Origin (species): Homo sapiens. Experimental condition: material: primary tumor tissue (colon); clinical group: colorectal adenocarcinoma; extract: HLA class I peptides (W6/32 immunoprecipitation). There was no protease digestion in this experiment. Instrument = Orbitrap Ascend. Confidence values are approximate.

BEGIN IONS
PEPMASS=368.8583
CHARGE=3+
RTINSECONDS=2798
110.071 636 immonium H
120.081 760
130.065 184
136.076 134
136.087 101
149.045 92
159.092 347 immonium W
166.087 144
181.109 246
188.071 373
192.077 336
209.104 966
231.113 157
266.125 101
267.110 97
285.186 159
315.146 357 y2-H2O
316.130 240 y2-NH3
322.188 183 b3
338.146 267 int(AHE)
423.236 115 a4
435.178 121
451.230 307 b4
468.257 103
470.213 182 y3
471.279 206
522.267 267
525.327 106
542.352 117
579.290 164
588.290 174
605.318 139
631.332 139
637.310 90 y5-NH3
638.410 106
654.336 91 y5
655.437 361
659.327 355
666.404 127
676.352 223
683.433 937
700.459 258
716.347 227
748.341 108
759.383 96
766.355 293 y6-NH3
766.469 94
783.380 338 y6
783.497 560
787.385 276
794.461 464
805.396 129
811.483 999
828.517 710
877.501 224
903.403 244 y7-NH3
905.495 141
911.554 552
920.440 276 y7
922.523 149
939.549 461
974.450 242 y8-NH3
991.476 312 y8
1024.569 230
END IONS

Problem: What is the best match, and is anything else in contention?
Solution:
  IAHELAHQW - confident, 98%